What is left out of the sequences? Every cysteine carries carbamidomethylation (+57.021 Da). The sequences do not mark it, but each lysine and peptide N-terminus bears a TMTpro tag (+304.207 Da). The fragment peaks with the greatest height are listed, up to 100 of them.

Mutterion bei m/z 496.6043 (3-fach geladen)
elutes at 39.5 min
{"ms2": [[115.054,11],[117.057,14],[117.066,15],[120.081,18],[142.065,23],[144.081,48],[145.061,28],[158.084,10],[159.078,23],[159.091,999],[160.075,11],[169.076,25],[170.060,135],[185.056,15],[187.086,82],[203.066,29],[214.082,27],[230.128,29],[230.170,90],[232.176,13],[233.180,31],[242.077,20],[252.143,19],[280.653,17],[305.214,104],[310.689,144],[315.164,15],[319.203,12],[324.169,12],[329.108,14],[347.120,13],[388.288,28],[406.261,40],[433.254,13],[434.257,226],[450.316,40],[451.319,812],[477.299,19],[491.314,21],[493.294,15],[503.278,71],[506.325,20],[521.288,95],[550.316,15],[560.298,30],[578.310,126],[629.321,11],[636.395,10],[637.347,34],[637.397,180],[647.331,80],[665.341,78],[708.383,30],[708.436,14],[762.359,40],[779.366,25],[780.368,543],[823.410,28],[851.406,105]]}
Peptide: ESGSDAWK (high, 99%)
Chemical formula: C53[13C]14H104N12[15N]4O21; Calculated mass: 1486.7913 Da; Error: -0.2 ppm; Explained intensity: 81%; Cleavages seen: 7 of 7; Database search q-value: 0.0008; Protein's organism: Homo sapiens
Ions assigned: [(117.066, "int(SG-CO)"), (145.061, "int(SG)"), (159.091, "Imm-W"), (185.056, "int(SD-H2O)"), (203.066, "int(SD)"), (305.214, "tag ion"), (310.689, "y2-NH3²⁺"), (319.203, "y2²⁺"), (347.120, "int(SGSD)"), (406.261, "a1"), (434.257, "b1"), (451.319, "y1"), (493.294, "a2"), (503.278, "b2-H2O"), (521.288, "b2"), (550.316, "a3"), (560.298, "b3-H2O"), (578.310, "b3"), (637.347, "a4"), (637.397, "y2"), (647.331, "b4-H2O"), (665.341, "b4"), (708.436, "y3"), (762.359, "b5-H2O"), (780.368, "b5"), (823.410, "a6"), (851.406, "b6")]

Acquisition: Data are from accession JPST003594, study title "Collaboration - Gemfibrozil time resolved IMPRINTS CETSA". The sample derives from Homo sapiens. Sample details: strain: PC3; fraction: 7. Proteolytic enzyme: trypsin. MS/MS on Q Exactive, fragmentation by HCD.